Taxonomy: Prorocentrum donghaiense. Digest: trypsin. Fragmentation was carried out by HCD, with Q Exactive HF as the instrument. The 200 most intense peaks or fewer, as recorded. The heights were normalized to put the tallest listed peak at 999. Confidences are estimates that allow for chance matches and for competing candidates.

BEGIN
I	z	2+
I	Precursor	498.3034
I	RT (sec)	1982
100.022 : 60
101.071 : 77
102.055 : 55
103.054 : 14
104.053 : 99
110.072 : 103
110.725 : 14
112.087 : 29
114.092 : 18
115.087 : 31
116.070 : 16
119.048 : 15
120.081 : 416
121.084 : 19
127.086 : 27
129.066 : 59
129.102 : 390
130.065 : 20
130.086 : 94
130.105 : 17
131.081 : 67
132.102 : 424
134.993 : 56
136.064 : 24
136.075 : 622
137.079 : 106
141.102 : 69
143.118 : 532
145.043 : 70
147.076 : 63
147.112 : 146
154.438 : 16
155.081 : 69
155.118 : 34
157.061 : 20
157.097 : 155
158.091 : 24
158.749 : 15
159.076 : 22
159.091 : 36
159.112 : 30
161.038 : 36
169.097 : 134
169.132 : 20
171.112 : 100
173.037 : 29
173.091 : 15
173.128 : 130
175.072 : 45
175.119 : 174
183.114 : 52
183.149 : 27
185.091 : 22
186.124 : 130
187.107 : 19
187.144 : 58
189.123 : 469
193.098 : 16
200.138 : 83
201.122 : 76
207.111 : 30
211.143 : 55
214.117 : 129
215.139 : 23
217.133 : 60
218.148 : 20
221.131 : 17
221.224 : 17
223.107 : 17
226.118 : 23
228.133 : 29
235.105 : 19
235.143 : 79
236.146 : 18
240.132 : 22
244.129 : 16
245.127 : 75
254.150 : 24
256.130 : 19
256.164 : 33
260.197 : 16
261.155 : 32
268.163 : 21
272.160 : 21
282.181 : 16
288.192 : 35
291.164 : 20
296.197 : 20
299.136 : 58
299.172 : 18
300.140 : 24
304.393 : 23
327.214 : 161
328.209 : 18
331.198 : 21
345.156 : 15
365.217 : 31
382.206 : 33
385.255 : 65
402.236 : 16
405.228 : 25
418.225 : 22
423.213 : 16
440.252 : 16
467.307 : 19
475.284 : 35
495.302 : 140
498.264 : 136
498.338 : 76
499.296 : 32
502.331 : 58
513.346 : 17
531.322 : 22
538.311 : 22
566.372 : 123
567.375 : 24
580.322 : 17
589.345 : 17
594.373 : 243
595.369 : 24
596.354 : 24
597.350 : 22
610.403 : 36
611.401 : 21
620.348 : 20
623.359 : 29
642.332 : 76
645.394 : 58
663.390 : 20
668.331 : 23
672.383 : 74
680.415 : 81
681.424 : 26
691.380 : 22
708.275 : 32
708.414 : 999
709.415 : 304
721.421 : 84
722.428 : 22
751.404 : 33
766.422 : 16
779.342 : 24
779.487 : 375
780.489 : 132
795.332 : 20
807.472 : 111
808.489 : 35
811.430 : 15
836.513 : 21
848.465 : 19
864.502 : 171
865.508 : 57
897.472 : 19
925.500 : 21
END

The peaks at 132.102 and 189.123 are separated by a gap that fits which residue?
The match is glycine (G): gap 57.021, residue mass 57.021.

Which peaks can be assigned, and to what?
132.102 (y1); 189.123 (y2); 288.192 (y3); 402.236 (y4); 171.112 (b2); 327.214 (b3); 495.302 (b5); 594.373 (b6); 708.414 (b7); 864.502 (b9); 114.092 (y1-H2O); 691.380 (b7-NH3); 143.118 (a2); 467.307 (a5); 566.372 (a6); 680.415 (a7); 836.513 (a9); 268.163 (int PAV); 382.206 (int PAVN); 112.087 (Imm-R-NH3); 567.375 (a6 iso1); 681.424 (a7 iso1); 709.415 (b7 iso1); 865.508 (b9 iso1)

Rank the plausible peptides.
1) GIRPAVNVGL	99%

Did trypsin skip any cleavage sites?
Missed sites: 0.

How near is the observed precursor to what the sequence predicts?
The calculated m/z equals 498.3035; accordingly, the error equals -0.1 ppm.

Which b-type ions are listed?
b2, b3, b5, b6, b7 and b9.